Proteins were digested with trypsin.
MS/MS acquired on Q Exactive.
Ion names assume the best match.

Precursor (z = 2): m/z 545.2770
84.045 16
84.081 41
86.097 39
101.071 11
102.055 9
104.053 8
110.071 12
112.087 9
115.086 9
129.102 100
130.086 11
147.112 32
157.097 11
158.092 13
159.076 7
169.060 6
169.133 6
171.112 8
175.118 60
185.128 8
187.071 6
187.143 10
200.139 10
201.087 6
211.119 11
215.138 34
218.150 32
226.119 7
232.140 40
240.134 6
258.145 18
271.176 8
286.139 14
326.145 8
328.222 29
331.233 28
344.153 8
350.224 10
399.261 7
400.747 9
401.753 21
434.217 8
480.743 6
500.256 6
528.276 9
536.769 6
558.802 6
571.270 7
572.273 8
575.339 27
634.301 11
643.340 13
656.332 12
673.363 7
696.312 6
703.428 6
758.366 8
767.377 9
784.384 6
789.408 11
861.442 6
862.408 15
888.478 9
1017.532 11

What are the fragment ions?
y1 +R (175.118); y3 +QM (434.217); y5 +AE (634.301); y7 +EV (862.408); b6 (656.332); b7 +Q (784.384); y1-NH3 (158.092); b2-NH3 (211.119); b7-NH3 (767.377); p-NH3^2 (536.769); E-H2O immonium (84.045); Q immonium (101.071); E immonium (102.055); M immonium (104.053); R-NH3 immonium (112.087)

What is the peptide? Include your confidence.
* AREVAEQMR, very high, 99%

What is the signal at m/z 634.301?
m/z: 634.301 | Ion: y5 | Description: the last 5 residues (AEQMR), charge 1+

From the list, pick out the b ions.
b6 and b7.

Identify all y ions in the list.
y1, y3, y5 and y7.